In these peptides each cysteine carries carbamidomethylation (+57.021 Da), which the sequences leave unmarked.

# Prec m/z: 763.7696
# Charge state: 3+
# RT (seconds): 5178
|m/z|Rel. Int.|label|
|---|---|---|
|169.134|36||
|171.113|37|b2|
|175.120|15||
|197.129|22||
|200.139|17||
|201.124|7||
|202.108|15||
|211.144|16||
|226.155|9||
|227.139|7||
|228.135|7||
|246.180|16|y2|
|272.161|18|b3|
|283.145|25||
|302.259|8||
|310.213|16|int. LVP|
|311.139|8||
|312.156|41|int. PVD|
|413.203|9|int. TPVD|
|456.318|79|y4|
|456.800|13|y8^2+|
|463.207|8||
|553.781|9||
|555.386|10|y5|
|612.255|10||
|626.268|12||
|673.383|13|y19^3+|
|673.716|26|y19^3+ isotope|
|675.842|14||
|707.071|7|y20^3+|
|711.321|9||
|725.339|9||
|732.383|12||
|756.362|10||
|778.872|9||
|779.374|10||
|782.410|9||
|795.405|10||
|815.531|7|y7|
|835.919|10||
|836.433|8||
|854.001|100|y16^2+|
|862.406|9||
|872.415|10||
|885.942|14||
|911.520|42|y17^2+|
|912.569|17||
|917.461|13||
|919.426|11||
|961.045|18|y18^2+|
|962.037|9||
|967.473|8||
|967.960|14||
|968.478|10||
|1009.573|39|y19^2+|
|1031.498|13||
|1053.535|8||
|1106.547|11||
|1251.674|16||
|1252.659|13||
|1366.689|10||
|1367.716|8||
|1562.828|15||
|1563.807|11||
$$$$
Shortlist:
1. GLTPVDPADRAGLNPFLVPLVK (prob. 90%)
Modifications: none; Formula: C106H173N27O29; Calculated monoisotopic mass: 2288.2893 Da; Precursor error: -1.0 ppm; Share of listed intensity explained: 47%; Backbone bonds with an ion: 10 of 21; Source protein: Uncharacterized protein (Esi_0176_0037, D8LGR6); Protein positions: 95-116; Neutral mass: 2288.287 Da; Residues whose order the peaks leave open: G1-L2, P7-N14, F16-L17, P19-L20, V21-K22

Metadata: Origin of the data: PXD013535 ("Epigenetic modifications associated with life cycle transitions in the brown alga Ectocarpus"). Sampled organism(s): Ectocarpus siliculosus. Sample conditions: strain: Ec32; material: histones from isolated nuclei; extract: acid-extracted histones, SDS-PAGE gel band, protease digest. Proteolytic enzyme: trypsin. Instrument and fragmentation method: Q Exactive HF-X, HCD.